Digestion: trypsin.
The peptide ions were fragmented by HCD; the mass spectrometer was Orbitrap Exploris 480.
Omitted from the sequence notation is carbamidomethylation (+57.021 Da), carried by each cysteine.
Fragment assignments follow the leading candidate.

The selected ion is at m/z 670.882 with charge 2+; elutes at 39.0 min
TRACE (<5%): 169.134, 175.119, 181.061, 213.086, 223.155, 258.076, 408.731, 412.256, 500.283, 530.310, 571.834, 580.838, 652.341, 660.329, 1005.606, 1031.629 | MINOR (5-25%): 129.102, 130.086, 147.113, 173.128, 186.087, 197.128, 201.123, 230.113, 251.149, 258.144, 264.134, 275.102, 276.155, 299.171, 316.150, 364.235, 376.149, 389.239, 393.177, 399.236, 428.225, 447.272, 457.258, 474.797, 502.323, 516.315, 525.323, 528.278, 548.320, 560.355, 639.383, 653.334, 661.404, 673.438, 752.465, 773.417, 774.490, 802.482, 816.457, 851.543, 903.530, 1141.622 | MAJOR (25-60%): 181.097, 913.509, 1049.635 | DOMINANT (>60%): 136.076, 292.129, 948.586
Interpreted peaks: none
Top hit: no confident match